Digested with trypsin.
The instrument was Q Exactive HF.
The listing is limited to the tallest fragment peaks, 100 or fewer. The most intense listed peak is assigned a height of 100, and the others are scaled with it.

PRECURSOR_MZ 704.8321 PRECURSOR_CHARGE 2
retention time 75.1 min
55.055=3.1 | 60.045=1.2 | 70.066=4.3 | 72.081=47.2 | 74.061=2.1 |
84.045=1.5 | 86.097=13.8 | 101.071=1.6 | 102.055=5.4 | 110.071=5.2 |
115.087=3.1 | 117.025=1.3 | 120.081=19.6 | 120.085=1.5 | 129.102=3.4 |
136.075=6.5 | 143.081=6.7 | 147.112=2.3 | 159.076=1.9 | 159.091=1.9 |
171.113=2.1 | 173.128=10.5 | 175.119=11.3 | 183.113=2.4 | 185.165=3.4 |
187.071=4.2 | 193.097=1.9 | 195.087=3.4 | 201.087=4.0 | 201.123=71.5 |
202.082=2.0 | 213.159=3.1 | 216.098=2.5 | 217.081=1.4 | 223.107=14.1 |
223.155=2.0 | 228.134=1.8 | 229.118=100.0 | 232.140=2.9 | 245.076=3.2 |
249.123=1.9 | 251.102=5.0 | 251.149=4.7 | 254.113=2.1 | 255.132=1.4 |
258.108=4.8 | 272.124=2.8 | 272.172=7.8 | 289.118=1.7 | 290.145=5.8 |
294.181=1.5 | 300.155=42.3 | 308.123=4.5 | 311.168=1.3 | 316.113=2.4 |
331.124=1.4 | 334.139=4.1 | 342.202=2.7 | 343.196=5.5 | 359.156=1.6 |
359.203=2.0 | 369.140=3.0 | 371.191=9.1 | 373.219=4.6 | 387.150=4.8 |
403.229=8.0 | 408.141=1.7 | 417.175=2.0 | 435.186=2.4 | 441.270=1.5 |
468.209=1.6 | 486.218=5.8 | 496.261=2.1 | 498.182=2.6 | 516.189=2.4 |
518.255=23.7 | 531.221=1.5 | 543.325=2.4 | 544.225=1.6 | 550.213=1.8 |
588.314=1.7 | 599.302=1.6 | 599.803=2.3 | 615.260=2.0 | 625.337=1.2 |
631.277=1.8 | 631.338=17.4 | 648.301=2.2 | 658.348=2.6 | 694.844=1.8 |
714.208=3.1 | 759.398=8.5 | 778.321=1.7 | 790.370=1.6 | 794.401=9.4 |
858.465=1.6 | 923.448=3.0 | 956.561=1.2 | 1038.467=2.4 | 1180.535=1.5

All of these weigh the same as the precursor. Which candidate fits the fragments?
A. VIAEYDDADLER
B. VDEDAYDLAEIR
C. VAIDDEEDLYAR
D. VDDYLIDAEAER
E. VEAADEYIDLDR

Best fit: E
Matched b and y ions stand at 2 for A, 1 for B, 2 for C, 1 for D and 15 for E.

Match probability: 99%
Peak assignments:
mz,ion
72.081,immonium V
84.045,immonium E-H2O
86.097,immonium L/I
102.055,immonium E
115.087,AA-CO internal
136.075,immonium Y
143.081,AA internal
159.076,AD-CO internal
175.119,y1
187.071,AD internal
201.087,EA internal
201.123,a2
217.081,DE-CO internal
229.118,b2
245.076,DE internal
254.113,EAA-H2O internal
258.108,AAD internal
272.124,EAA internal
290.145,y2
300.155,b3
316.113,ADE internal
342.202,IDL internal
343.196,a4
371.191,b4
387.150,EAAD internal
403.229,y3
408.141,DEY internal
468.209,b5-H2O
486.218,b5
518.255,y4
615.260,b6
631.338,y5
778.321,b7
794.401,y6
923.448,y7
1038.467,y8
1180.535,y10